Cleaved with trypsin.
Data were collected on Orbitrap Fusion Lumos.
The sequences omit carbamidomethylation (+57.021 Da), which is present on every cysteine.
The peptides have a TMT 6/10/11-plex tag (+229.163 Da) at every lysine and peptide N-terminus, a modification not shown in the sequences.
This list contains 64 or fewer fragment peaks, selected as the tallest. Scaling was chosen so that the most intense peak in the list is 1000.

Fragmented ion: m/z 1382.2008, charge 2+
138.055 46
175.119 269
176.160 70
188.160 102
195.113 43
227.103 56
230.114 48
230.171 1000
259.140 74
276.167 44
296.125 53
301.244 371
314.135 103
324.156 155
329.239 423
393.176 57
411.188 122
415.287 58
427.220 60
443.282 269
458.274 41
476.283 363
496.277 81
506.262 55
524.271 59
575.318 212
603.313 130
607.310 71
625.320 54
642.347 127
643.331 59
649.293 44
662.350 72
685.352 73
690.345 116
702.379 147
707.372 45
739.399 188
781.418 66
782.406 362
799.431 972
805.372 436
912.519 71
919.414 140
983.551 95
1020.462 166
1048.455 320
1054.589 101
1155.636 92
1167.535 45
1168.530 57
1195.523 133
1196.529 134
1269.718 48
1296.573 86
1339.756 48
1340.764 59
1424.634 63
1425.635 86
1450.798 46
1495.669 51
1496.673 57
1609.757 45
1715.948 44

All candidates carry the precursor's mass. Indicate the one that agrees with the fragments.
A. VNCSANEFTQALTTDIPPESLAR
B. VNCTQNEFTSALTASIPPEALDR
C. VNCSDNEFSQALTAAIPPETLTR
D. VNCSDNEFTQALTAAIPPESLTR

Candidate D, VNCSDNEFTQALTAAIPPESLTR. Count of matched b and y ions: 6 for A, 4 for B, 11 for C and 22 for D.

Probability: 99%
Peak annotations: 175.119 is y1, 195.113 is int. PP, 227.103 is int. PE, 230.114 is int. TQ, 230.171 is whole tag, 259.140 is y2-17, 276.167 is y2, 296.125 is int. PES-18, 301.244 is a1, 314.135 is int. PES, 324.156 is int. PPE, 329.239 is b1, 411.188 is int. PPES, 415.287 is a2, 427.220 is int. PESL, 443.282 is b2, 458.274 is y4-18, 476.283 is y4, 524.271 is int. PPESL, 575.318 is a3, 603.313 is b3, 625.320 is int. PPESLT, 662.350 is a4, 685.352 is y6-17, 690.345 is b4, 702.379 is y6, 781.418 is y7-18, 782.406 is y7-17, 799.431 is y7, 805.372 is b5, 912.519 is y8, 919.414 is b6, 983.551 is y9, 1020.462 is a7, 1048.455 is b7, 1054.589 is y10, 1155.636 is y11, 1167.535 is a8, 1168.530 is a8+i, 1195.523 is b8, 1196.529 is b8+i, 1296.573 is b9, 1339.756 is y13, 1340.764 is y13+i, 1424.634 is b10, 1425.635 is b10+i, 1450.798 is y14-17, 1495.669 is b11, 1496.673 is b11+i, 1715.948 is y16